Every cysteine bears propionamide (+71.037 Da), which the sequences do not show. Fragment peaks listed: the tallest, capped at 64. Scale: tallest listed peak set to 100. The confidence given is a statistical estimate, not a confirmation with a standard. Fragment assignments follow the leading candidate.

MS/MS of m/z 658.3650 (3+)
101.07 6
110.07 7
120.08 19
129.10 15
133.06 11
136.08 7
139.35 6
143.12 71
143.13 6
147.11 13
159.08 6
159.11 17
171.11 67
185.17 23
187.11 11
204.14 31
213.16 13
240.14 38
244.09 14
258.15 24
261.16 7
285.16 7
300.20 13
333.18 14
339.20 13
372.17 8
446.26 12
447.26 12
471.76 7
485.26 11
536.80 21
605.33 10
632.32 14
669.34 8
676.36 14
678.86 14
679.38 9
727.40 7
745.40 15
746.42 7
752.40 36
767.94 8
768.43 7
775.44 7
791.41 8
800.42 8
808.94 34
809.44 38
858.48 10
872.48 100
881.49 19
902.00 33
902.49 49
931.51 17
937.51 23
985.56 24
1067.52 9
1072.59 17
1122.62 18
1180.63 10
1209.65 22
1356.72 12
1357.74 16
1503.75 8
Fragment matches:
147.11	y(1) +K
204.14	y(2) +G
333.18	y(3) +E
446.26	y(4) +L
676.36	y(6) +TE
872.48	y(8) +PV
985.56	y(9) +L
1122.62	y(10) +H
1209.65	y(11) +S
605.33	y(11)^2
1356.72	y(12) +F
678.86	y(12)^2
752.40	y(13)^2 +F
808.94	y(14)^2 +L
858.48	y(15)^2 +V
902.00	y(16)^2 +S
937.51	y(17)^2 +A
171.11	b(2) +VA
258.15	b(3) +S
129.10	y(1)-H2O
187.11	y(2)-NH3
800.42	y(14)-NH3^2
240.14	b(3)-H2O
339.20	b(4)-H2O
143.12	a(2)
159.08	int. AS
185.17	int. VL-CO
213.16	int. VL
261.16	int. LF
300.20	int. SVL
372.17	int. FSH
485.26	int. FSHL
110.07	Imm-H
120.08	Imm-F
809.44	y(14)^2 M+1
902.49	y(16)^2 M+1
Top candidate: VASVLFFSHLPVTELEGK, probability 99%
PTMs: none | Molecular formula: C93H145N21O26 | Monoisotopic mass: 1972.0670 Da | Error: +3.1 ppm | Share of listed intensity explained: 74% | Cleavages seen: 15 of 17 | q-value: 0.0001 | Protein match: Chorismate dehydratase (mqnA, A0A1M6J657) | Observed mass: 1972.073 Da | Order taken from the database: P11-V12, T13-E14

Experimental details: Sample organism: Desulfofundulus sp. TPOSR. Proteolytic enzyme: trypsin. Tandem mass spectra were obtained on Orbitrap Exploris 480 by means of HCD fragmentation.